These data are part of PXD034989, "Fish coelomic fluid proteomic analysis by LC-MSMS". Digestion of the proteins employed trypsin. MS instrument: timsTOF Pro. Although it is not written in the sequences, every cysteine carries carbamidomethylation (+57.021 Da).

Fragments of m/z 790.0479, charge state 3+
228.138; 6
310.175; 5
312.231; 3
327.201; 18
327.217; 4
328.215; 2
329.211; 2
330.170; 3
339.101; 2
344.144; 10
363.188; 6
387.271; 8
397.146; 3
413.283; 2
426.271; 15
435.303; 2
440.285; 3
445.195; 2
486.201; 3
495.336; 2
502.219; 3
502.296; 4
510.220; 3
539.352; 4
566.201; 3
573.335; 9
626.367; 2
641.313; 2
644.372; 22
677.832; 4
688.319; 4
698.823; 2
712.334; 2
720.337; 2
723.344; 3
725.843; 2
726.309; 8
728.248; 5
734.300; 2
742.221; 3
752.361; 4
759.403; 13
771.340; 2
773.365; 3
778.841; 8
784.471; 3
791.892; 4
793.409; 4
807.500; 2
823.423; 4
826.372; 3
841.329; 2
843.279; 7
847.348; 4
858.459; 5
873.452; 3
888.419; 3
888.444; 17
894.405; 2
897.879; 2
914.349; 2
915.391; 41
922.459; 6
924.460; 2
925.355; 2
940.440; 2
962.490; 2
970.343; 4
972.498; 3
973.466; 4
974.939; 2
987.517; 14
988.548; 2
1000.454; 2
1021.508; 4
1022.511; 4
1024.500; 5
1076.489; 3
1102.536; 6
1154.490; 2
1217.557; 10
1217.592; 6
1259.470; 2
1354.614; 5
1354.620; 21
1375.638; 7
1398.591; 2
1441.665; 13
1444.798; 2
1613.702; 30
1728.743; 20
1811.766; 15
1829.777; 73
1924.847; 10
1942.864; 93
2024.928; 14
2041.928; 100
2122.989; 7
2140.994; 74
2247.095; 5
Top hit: NLVVITDGDSHDDVEDAADVLR
Estimated confidence: firm, 99%
Monoisotopic mass: 2367.1190 Da | Precursor error: +1.2 ppm | Explained intensity: 76% | Precursor neutral mass: 2367.122 Da | Residues the ladder does not order: N1-L2, V20-R22
Peaks accounted for:
ion	m/z
y19	2041.928
y18	1942.864
y20	2140.994
y17	1829.777
y17(2+)	915.391
y15	1613.702
y6	644.372
y12	1354.620
y16	1728.743
b3	327.201
y8	888.444
b4	426.271
y17-H2O	1811.766
y9	987.517
y19-NH3	2024.928
y13	1441.665
y7	759.403
y11	1217.557
y18-H2O	1924.847
internal-DVE	344.144
y5	573.335
y3	387.271
y14(2+)	778.841
y20-H2O	2122.989
y10	1102.536
b2	228.138
b3-NH3	310.175
b5	539.352
y4	502.296
internal-LVV	312.231
internal-GDSH	397.146
y6-H2O	626.367
y13-H2O(2+)	712.334